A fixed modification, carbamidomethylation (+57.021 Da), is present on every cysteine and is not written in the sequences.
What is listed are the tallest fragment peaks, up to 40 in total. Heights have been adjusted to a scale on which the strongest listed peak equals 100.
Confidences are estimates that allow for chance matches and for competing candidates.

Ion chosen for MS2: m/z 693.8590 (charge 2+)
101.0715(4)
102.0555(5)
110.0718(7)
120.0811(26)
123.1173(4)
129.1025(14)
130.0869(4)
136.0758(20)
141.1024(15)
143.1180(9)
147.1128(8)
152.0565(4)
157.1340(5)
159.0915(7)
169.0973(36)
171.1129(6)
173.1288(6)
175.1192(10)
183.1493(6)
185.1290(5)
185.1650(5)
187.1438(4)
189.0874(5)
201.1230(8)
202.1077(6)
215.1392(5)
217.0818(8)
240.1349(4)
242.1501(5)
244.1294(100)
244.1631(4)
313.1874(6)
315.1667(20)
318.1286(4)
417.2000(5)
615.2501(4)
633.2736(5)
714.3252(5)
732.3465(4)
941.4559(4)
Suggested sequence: SETSLDVVGAIAPAG (90%)
Modified residues: none
Formula: C59H99N15O23
Explained intensity: 44%
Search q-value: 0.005
Species: Ectocarpus siliculosus
Precursor neutral mass: 1385.703 Da
Order taken from the database: S1-E2, S4-D6, V8-I11, P13-G15
Annotated peaks: 244.13 y3+; 315.17 y4+; 217.08 b2+; 313.19 int(GAIA); 417.20 int(TSLD); 242.15 int(GAI); 189.09 a2+; 633.27 b6+; 102.06 E immonium; 714.33 b7-H2O+; 240.13 int(APA); 732.35 b7+; 941.46 b10-H2O+; 318.13 b3+

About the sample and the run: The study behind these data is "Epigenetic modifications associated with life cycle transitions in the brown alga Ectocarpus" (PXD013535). In terms of species, the sample is from Ectocarpus siliculosus. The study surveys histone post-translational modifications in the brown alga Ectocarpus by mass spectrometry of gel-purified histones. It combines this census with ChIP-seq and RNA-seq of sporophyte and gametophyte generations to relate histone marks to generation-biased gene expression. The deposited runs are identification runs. Conditions of this sample: strain: Ec32; material: histones from isolated nuclei; extract: acid-extracted histones, SDS-PAGE gel band, protease digest. Digestion enzyme: trypsin. MS/MS on Q Exactive HF-X, fragmentation by HCD.